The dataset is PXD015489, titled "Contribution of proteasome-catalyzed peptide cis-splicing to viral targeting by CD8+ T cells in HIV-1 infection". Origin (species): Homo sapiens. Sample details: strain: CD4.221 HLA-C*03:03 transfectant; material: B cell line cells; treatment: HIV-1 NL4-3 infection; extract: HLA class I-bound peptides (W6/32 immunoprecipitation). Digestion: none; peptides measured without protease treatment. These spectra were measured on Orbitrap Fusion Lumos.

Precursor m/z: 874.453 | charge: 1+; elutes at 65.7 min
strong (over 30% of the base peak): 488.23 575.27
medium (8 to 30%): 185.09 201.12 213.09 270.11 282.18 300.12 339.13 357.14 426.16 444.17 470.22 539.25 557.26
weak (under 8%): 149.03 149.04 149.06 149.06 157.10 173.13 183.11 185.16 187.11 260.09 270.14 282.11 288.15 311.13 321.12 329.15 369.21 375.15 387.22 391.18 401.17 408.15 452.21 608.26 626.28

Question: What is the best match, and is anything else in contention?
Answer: {"VTVSPDGSL": "99%"}

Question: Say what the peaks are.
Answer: 391.18 y4, 488.23 y5, 575.27 y6, 201.12 b2, 387.22 b4, 470.22 y5-H2O, 557.26 y6-H2O, 369.21 b4-H2O, 173.13 a2, 157.10 int(SP-CO), 185.09 int(SP), 187.11 int(VS), 213.09 int(PD), 260.09 int(DGS), 270.11 int(PDG), 270.14 int(TVS-H2O), 282.11 int(SPD-H2O), 288.15 int(TVS), 300.12 int(SPD), 357.14 int(SPDG)

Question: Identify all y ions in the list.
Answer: y4, y5 and y6.